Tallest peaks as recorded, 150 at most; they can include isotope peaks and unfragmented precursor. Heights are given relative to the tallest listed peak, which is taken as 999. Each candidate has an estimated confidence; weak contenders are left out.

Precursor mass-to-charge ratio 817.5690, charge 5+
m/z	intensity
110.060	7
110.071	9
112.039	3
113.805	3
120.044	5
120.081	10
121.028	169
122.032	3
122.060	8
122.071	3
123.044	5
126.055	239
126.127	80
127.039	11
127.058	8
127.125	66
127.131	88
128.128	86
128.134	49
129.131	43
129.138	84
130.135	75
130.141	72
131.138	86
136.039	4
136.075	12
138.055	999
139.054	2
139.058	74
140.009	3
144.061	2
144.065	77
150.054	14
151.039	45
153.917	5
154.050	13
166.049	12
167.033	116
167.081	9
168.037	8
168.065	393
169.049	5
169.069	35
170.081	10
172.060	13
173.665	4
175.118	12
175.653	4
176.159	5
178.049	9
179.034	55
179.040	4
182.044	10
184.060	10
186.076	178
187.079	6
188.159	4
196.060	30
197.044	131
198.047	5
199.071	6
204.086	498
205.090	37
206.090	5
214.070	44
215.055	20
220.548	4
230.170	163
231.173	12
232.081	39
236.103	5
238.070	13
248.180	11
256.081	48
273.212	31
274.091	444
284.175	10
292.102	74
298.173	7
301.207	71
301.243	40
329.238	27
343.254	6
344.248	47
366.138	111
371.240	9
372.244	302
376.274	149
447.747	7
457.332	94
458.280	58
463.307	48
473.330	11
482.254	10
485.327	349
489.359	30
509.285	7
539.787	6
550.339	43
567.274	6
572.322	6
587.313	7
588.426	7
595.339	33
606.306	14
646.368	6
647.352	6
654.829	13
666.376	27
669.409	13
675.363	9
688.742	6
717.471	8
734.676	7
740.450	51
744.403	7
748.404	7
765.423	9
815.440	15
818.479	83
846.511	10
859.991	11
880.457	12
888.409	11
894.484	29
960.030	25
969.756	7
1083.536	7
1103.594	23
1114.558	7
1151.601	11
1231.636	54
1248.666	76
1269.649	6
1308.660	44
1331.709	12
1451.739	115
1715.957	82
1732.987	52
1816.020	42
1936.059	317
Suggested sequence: [+229.1629]-AAIPSALDTNSSK[+229.1629] with an N-glycan of about 2351 Da, composition not settled
ID confidence: 90%
Peak identities:
m/z 138.06: HexNAc fragment
m/z 204.09: HexNAc
m/z 168.07: HexNAc-2H2O
m/z 485.33: b3+
m/z 1936.06: Y1+
m/z 372.24: b2+
m/z 186.08: HexNAc-H2O
m/z 230.17: intact tag
m/z 376.27: y1+
m/z 366.14: HexHexNAc
m/z 457.33: a3+
m/z 127.13: tag reporter
m/z 131.14: tag reporter
m/z 128.13: tag reporter
m/z 129.14: tag reporter
m/z 126.13: tag reporter
m/z 144.07: HexNAc fragment
m/z 1248.67: y10+
m/z 130.14: tag reporter
m/z 139.06: HexNAc fragment 13C
m/z 130.14: tag reporter
m/z 301.21: b1+
m/z 127.13: tag reporter
m/z 1231.64: y10-NH3+
m/z 1732.99: Y0+
m/z 740.45: b6+
m/z 128.13: tag reporter
m/z 463.31: y2+
m/z 344.25: a2+
m/z 129.13: tag reporter
m/z 550.34: y3+
m/z 205.09: HexNAc 13C
m/z 169.07: HexNAc-2H2O 13C
m/z 273.21: a1+
m/z 669.41: b5+
m/z 880.46: y6+
m/z 231.17: intact tag 13C
m/z 1151.60: y9+
m/z 298.17: int IPS
m/z 187.08: HexNAc-H2O 13C
m/z 646.37: y4-H2O+

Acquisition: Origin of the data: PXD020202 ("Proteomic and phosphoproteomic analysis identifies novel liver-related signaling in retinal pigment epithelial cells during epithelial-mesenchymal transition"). The biological material was derived from Homo sapiens. Sample details: strain: hiPSC-derived retinal pigment epithelium (from IMR-90 fibroblast iPSCs); material: cells. Digestion of the proteins employed trypsin. Analysis was carried out on Q Exactive. The peak lists were processed by MaxQuant, which moves fragments of known charge to their 1+ m/z.